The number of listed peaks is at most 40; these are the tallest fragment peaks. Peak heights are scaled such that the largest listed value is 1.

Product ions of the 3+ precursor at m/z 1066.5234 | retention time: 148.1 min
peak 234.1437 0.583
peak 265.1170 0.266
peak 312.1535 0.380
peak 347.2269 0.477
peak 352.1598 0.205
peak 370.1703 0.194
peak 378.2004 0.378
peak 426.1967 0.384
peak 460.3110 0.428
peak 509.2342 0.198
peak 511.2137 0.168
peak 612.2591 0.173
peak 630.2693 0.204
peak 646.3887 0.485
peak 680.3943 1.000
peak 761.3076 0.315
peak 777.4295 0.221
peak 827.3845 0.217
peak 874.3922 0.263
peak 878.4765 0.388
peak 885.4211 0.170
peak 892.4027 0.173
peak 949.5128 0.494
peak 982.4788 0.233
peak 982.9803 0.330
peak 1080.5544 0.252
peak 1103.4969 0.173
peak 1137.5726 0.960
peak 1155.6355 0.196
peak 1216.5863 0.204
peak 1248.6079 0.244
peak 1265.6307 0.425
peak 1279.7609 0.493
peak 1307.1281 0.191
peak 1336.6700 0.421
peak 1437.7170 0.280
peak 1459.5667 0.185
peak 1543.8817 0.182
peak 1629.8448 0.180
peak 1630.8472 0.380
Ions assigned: y2 234.1437; int(PDV) 312.1535; y3 347.2269; int(PDVN) 426.1967; y4 460.3110; b7-H2O 630.2693; y5 646.3887; b8-H2O 761.3076; y6 777.4295; b9-H2O 874.3922; y7 878.4765; b9 892.4027; y8 949.5128; y18++ 982.4788; y18++ iso1 982.9803; y9 1080.5544; b11-H2O 1103.4969; y10 1137.5726; b12-H2O 1216.5863; y11-NH3 1248.6079; y11 1265.6307; y12 1336.6700; y13 1437.7170
Ranking:
* GTTSEATMLQTLPDVNTTAQGMATMWLLSK (0.90)
Formula: C136H225N35O47S3
Monoisotopic mass: 3196.5454 Da
Precursor mass error: +0.9 ppm
Bonds covered: 14 of 29
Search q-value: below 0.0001
Source protein: Arachidonate 12-lipoxygenase, 12R-type-like (LOC115592157, A0A671WZH0)
Location: 577-606
Measured neutral mass: 3196.548 Da
Order not fixed by the main ion series: G1-L9, Q10-L12, P13-T17, S29-K30

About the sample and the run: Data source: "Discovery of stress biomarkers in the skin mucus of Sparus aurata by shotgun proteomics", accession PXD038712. Species of origin: Sparus aurata. Sample conditions: material: skin mucus; treatment: hypoxia. Digestion was done with trypsin. Mass spectrometer used: Q Exactive.